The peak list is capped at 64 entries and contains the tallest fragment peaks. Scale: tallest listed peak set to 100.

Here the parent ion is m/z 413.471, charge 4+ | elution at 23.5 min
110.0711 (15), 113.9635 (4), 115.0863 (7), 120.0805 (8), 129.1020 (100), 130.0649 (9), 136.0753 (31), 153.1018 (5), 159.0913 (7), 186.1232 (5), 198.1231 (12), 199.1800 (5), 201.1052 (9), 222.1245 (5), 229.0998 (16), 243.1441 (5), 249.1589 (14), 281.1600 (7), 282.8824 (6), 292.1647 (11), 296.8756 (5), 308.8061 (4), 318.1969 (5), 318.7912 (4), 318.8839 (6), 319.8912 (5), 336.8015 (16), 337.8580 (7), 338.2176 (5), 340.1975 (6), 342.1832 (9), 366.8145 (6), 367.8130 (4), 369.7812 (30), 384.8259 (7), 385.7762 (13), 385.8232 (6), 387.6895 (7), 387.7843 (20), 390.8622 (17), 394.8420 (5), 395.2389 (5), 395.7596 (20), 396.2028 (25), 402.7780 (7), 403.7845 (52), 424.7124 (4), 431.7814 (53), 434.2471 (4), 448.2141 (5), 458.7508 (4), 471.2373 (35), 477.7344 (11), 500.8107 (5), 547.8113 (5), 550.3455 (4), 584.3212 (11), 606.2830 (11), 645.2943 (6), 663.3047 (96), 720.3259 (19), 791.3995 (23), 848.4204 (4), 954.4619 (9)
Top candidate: GGKPMIIYKGGTSREG - 99%
Chemical formula: C71H119N21O22S; Share of listed intensity explained: 33%; Backbone bonds with an ion: 9 of 15; Protein: Gelsolin (GSN, P06396); Position in protein: 540-555; Protein's organism: Homo sapiens; Precursor neutral mass: 1649.855 Da; Order not fixed by the main ion series: G1-K3, G11-T12, S13-G16
Annotated peaks: immonium Y = 136.08, b3 = 243.14, b4 = 340.20, int. PMI = 342.18, y8-NH3++ = 387.69, y8++ = 396.20, y4 = 448.21, b5 = 471.24, y9++ = 477.73, b6 = 584.32, y6 = 606.28, y7-H2O = 645.29, y7 = 663.30, y8 = 791.40, y9 = 954.46

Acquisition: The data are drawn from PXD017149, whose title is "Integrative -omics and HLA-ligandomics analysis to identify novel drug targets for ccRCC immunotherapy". Sample origin: Homo sapiens. HLA class I (W6/32) and class II (Tü39, L243) peptide complexes immunoaffinity purified from tissue; peptides analysed by reversed-phase nanoLC-MS/MS on LTQ Orbitrap, five technical replicates per sample; Proteome Discoverer search, unspecific cleavage, 5% FDR. Experimental condition: material: tumor tissue; clinical group: clear cell renal cell carcinoma; extract: HLA class II peptides (Tü39 and L243 immunoprecipitation). Digestion enzyme: none used. Acquisition: HCD on LTQ Orbitrap.